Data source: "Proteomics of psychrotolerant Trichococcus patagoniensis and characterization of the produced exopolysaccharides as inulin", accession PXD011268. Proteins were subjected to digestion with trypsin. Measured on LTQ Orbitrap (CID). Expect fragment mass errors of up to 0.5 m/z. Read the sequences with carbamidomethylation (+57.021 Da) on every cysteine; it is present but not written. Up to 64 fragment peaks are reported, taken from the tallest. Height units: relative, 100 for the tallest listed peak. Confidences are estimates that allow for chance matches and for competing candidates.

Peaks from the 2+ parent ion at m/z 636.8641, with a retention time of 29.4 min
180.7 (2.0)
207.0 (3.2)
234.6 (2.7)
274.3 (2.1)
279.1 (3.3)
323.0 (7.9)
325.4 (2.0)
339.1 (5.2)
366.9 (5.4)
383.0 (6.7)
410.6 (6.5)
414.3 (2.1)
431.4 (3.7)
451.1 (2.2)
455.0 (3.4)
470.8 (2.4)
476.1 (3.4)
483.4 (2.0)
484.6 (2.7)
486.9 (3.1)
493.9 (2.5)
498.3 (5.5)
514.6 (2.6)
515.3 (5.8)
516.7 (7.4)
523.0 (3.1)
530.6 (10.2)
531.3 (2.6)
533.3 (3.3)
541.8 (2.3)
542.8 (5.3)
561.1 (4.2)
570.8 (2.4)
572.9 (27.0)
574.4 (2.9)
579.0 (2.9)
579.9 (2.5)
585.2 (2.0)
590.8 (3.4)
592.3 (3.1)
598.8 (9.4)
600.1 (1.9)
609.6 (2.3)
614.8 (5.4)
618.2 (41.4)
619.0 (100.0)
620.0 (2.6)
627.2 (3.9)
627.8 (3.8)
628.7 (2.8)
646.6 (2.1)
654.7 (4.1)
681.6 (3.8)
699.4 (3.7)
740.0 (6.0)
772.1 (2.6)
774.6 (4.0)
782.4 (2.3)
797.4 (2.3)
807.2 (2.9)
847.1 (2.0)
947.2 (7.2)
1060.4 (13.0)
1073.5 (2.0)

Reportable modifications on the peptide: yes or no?
None.

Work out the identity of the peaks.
{"y4": 476.1, "y5": 533.3, "y9": 947.2, "y10": 1060.4, "y10++": 530.6, "b4": 383.0, "b6": 627.2, "b8": 797.4}

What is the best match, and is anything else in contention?
VILGEDIGTTVR (high)

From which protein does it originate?
Uridylate kinase (pyrH, A0A2T5IKA7), residues 227 to 238.

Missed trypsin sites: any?
The peptide contains none.